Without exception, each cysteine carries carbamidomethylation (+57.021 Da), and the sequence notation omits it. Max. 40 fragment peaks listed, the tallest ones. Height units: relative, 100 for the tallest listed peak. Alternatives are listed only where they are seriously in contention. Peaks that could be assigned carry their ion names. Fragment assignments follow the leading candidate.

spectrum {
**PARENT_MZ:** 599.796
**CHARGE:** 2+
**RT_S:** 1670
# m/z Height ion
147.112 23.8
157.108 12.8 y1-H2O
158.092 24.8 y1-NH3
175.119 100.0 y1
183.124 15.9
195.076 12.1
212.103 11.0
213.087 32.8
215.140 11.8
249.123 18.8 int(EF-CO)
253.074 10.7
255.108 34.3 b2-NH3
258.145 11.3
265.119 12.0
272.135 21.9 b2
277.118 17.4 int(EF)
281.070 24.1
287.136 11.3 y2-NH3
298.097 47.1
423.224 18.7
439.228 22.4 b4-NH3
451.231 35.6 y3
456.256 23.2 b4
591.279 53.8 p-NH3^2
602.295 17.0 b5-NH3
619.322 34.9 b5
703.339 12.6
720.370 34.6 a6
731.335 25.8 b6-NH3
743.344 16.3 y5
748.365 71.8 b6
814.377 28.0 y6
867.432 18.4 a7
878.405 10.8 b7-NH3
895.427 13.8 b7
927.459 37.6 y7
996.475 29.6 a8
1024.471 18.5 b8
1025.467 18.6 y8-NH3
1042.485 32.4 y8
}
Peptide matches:
1. RDLAYEFER, secure
Chemical formula: C53H79N15O17; Calculated monoisotopic mass: 1197.5778 Da; Bond coverage: 8 of 8; Protein match: Pre-mRNA-splicing factor srp1 (MMYC01_210192, A0A175VNZ4); Residues: 20-28; Taxon: Madurella mycetomatis; Neutral mass: 1197.577 Da; Termini: one end was not made by the enzyme

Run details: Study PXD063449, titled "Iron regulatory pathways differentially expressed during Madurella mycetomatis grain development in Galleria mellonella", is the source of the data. Species of origin: Madurella mycetomatis. Digestion was done with trypsin. Mass spectrometer Q Exactive, fragmentation HCD.